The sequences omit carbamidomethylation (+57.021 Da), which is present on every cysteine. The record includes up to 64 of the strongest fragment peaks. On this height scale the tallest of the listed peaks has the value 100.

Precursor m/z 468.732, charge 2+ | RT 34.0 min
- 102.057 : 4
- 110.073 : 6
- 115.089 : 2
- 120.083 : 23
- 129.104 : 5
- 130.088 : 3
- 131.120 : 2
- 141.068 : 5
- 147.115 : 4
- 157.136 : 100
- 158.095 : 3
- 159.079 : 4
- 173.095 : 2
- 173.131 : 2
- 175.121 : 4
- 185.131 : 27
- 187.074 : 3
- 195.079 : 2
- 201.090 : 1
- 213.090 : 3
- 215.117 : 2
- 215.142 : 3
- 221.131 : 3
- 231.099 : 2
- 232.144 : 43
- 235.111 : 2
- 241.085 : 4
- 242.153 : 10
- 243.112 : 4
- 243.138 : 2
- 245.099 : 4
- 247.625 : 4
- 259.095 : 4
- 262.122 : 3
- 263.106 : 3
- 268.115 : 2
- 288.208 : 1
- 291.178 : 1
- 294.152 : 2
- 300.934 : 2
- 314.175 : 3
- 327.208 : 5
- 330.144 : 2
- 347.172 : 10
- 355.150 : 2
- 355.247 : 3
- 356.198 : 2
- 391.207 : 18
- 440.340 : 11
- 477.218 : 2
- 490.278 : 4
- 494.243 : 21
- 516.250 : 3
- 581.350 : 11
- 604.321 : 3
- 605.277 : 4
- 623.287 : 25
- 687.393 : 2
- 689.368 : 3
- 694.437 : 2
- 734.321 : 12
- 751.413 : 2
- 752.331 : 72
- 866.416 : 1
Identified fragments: 175.121 [y1 +R] | 232.144 [y2 +G] | 347.172 [y3 +D] | 494.243 [y4 +F] | 247.625 [y4^2] | 623.287 [y5 +E] | 752.331 [y6 +E] | 185.131 [b2 +AI] | 314.175 [b3 +E] | 158.095 [y1-NH3] | 215.117 [y2-NH3] | 330.144 [y3-NH3] | 477.218 [y4-NH3] | 605.277 [y5-H2O] | 734.321 [y6-H2O] | 157.136 [a2] | 215.142 [IE-CO internal] | 231.099 [EE-CO internal] | 235.111 [FD-CO internal] | 241.085 [EE-H2O internal] | 243.138 [IE internal] | 259.095 [EE internal] | 263.106 [FD internal] | 102.057 [Imm-E] | 120.083 [Imm-F]
Top candidate: AIEEFDGR
Reliability: firm
Other candidates: n/a
Elemental formula: C40H61N11O15
Calculated mass: 935.4349 Da
Matched intensity: 72%
From protein: Phosphopentomutase (deoB, A0A4R9CID2)
Location: 298-305
Residues the ladder does not order: A1-I2
Further peaks fit a co-eluting peptide: ADFNVPM(+15.99)K, charge 2, m/z 469.23; its peaks: 147.115 [y1] | 187.074 [b2] | 294.152 [y2] | 391.207 [y3] | 490.278 [y4] | 604.321 [y5] | 866.416 [y7]

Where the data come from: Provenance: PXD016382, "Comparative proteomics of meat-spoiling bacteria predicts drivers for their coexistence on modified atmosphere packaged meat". The sample: material: bacterial cells; medium: meat simulation medium; time: exponential growth phase. Digestion enzyme: trypsin. Spectra from Q Exactive HF-X, fragmentation method HCD.